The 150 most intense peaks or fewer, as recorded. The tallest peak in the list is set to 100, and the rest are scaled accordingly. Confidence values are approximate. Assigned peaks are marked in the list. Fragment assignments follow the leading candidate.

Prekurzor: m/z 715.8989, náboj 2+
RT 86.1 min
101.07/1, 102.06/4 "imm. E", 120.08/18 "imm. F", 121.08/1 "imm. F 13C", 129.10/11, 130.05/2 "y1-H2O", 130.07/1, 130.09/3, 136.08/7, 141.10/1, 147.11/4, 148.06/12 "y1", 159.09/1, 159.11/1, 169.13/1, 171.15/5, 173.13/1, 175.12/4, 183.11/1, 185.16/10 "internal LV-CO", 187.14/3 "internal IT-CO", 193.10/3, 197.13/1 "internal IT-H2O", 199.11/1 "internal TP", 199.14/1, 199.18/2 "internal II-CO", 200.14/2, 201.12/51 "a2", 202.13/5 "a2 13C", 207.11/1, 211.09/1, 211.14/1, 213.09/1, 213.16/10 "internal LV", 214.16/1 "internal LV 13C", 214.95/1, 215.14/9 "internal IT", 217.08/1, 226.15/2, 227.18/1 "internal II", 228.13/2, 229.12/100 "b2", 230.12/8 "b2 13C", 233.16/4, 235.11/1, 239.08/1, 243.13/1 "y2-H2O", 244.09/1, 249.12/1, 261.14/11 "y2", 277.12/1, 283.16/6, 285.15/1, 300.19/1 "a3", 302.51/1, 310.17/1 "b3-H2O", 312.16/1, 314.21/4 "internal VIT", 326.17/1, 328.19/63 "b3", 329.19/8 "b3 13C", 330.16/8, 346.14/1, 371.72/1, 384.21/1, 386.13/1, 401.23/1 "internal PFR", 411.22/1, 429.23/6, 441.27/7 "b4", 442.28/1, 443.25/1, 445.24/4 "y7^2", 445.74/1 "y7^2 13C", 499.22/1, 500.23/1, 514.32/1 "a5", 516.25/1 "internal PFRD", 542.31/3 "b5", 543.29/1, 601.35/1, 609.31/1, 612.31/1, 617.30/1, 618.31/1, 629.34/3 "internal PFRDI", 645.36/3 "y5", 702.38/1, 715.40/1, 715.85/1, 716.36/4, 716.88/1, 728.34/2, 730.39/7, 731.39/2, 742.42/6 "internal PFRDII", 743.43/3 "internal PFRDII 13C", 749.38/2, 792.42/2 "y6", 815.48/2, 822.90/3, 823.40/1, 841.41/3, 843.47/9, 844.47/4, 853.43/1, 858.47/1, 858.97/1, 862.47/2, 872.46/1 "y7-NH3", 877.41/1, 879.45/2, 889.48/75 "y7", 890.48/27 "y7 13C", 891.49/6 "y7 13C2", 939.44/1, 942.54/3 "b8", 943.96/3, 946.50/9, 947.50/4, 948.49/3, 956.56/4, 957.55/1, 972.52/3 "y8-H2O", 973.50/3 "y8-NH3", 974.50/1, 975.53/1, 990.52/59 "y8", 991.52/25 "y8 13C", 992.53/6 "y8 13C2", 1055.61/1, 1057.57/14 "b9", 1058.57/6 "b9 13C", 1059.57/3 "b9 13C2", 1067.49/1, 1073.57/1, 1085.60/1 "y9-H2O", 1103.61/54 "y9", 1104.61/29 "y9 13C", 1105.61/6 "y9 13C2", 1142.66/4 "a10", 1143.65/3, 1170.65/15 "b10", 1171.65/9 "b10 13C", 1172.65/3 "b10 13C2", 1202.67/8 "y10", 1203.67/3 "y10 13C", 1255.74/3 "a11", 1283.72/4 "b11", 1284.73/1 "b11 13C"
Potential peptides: {"DLVITPFRDIIE": "very strong"}
Modifications: none
Formula: C66H107N15O20
Theoretical neutral mass: 1429.7817 Da
Mass error: +1.1 ppm
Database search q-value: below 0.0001
Protein: Uncharacterized protein (100121819, A0A7M6W5T7)
Position in protein: 236-247

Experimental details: organism=Nasonia vitripennis. Proteins were cut into peptides with trypsin. Spectra were acquired on Q Exactive HF.